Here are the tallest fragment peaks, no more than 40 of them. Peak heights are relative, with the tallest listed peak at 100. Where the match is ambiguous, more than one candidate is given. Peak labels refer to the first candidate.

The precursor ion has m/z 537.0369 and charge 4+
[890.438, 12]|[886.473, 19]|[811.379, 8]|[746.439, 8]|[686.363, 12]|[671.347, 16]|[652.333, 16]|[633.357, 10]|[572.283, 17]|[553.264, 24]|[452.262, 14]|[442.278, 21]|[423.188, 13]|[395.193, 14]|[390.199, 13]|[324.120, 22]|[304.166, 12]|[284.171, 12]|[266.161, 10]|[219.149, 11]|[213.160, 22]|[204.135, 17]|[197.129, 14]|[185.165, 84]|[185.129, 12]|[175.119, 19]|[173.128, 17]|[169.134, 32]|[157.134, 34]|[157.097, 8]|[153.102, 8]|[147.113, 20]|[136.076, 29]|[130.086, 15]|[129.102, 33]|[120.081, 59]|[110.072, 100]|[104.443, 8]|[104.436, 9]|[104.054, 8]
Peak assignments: 110.072 -> Imm-H; 120.081 -> Imm-F; 129.102 -> y1-H2O; 130.086 -> y1-NH3; 136.076 -> Imm-Y; 147.113 -> y1; 157.097 -> int(VG); 185.165 -> a2; 213.160 -> b2; 266.161 -> y2-H2O; 284.171 -> y2; 452.262 -> y4; 686.363 -> y6; 886.473 -> y8
Assignment: VIVGYGHAPEHVSLFSPAHK, probability 0.90
Elemental formula: C100H149N27O26; Theoretical neutral mass: 2144.1167 Da; Precursor error: +0.8 ppm; Intensity explained: 52%; Bonds covered: 6 of 19; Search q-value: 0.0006; Source protein: Metallo-beta-lactamase domain protein (L490_4774, A0ABR4RG76); Residues: 195-214; Species: Bordetella bronchiseptica; Residues whose order the peaks leave open: V1-I2, V3-V12, S13-L14, F15-S16, P17-A18

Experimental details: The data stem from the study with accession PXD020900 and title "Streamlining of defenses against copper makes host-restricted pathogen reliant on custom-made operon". The sample was prepared from Bordetella bronchiseptica. Conditions of this sample: material: cells; medium: Stainer-Scholte medium. The digesting enzyme was trypsin. Acquisition instrument: Q Exactive.